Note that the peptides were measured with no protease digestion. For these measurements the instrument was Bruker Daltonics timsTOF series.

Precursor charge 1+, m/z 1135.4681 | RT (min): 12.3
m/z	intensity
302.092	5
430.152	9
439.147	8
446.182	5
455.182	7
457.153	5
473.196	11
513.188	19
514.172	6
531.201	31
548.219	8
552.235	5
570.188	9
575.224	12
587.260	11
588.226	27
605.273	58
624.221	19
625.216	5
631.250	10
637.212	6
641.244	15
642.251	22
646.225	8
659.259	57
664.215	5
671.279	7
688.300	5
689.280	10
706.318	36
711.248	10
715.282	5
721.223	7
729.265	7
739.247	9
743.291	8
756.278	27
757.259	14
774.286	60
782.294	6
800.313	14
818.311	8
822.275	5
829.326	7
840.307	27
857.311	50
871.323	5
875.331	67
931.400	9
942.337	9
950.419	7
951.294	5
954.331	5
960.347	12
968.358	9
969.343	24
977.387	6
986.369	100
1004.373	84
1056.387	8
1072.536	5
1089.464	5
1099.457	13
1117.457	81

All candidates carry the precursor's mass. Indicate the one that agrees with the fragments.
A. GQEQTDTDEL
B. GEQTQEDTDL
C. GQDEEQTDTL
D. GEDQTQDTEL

D. Matching the b and y ions to the spectrum gives 4 for A, 1 for B, 4 for C and 9 for D.

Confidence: 0.99
Fragment annotation:
y(5): 605.27
y(6) +T: 706.32
b(3) +GED: 302.09
b(4) +Q: 430.15
b(5) +T: 531.20
b(6) +Q: 659.26
b(7) +D: 774.29
b(8) +T: 875.33
b(9) +E: 1004.37
y(5)-H2O: 587.26
y(8)-H2O: 931.40
b(5)-H2O: 513.19
b(5)-NH3: 514.17
b(6)-H2O: 641.24
b(7)-H2O: 756.28
b(7)-NH3: 757.26
b(9)-H2O: 986.37
precursor-H2O: 1117.46
internal TQDT: 446.18
internal DQTQ: 473.20